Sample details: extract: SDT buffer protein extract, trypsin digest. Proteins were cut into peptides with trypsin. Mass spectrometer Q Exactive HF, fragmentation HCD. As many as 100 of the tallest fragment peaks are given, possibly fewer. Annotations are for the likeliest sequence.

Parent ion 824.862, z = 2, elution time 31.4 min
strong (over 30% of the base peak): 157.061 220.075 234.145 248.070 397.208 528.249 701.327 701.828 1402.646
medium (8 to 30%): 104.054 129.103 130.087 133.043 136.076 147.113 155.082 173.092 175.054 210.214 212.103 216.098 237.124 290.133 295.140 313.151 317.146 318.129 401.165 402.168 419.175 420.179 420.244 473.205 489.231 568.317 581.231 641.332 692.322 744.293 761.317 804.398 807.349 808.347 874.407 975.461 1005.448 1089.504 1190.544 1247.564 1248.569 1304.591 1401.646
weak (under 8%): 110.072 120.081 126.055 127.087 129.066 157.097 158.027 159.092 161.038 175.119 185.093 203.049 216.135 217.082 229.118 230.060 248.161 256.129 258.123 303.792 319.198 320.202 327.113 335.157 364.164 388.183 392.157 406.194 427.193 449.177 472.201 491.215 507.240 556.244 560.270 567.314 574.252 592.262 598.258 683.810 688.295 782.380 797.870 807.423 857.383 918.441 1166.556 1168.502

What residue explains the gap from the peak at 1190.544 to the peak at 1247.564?
The gap comes to 57.020. The residue that fits is glycine (G), residue mass 57.021.

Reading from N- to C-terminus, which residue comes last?
K (lysine).

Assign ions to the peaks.
147.113 is y1 | 234.145 is y2 | 397.208 is y3 | 528.249 is y4 | 641.332 is y5 | 804.398 is y6 | 918.441 is y7 | 975.461 is y8 | 1089.504 is y9 | 1190.544 is y10 | 1247.564 is y11 | 1304.591 is y12 | 1401.646 is y13 | 701.327 is y13 2+ | 248.070 is b2 | 129.103 is y1-H2O | 130.087 is y1-NH3 | 216.135 is y2-H2O | 692.322 is y13-H2O 2+ | 230.060 is b2-H2O | 327.113 is b3-H2O | 133.043 is a1 | 220.075 is a2 | 127.087 is int PG-CO | 155.082 is int PG | 157.097 is int SP-CO | 185.093 is int SP | 212.103 is int PGG | 216.098 is int TN | 313.151 is int PGGT | 427.193 is int PGGTN | 449.177 is int NGNY | 104.054 is immonium M | 136.076 is immonium Y | 701.828 is y13 2+ M+1 | 1248.569 is y11 M+1 | 1402.646 is y13 M+1

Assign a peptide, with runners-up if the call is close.
C[Carbamidomethyl]SPGGTNGNYIMYSK
Probability correct: 99%

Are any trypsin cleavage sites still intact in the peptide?
Missed sites: 0.

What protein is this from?
ADAM10 endopeptidase (LOC116291980, A0A6P8HQW9, Actinia tenebrosa), residues 385 to 399.

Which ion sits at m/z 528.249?
The ion y4 gives the peak at m/z 528.249; it corresponds to the last 4 residues (MYSK), charge 1+.